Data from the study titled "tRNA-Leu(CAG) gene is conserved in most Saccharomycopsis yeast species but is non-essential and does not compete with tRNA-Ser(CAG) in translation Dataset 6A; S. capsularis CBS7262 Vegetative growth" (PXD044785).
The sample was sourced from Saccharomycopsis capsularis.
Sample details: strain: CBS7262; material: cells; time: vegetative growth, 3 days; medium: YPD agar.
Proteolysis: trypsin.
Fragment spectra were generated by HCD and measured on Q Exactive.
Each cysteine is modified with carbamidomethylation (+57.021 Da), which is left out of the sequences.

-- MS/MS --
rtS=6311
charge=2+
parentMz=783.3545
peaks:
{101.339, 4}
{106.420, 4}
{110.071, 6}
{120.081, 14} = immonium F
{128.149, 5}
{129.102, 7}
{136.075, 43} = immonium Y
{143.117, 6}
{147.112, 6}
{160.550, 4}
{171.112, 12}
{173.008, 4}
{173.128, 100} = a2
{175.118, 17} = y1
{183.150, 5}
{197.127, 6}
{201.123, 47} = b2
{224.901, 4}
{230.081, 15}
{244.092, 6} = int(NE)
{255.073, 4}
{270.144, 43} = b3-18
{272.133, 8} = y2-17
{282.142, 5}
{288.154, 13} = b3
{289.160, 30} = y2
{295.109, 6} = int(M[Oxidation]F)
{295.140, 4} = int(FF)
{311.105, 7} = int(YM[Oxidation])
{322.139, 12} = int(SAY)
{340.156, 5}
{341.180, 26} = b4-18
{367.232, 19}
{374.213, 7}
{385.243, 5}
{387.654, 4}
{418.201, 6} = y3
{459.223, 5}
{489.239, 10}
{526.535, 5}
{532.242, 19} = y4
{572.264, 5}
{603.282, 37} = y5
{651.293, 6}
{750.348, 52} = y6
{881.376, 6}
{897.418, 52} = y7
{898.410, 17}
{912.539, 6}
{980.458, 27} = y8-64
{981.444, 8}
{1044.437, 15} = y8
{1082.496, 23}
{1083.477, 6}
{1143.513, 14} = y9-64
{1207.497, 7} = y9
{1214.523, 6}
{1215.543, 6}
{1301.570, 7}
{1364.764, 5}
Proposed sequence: SLSAYM[Oxidation]FFANENR, probability 99%
Molecular formula: C69H100N18O22S | Calculated mass: 1564.6980 Da | Mass error: -2.3 ppm | Share of listed intensity explained: 70% | Cleavages seen: 11 of 12 | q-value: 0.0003 | Source protein: High-mobility group nucleosome-binding protein (DASC09_008580, A0AAV5QFM2) | Position in protein: 24-36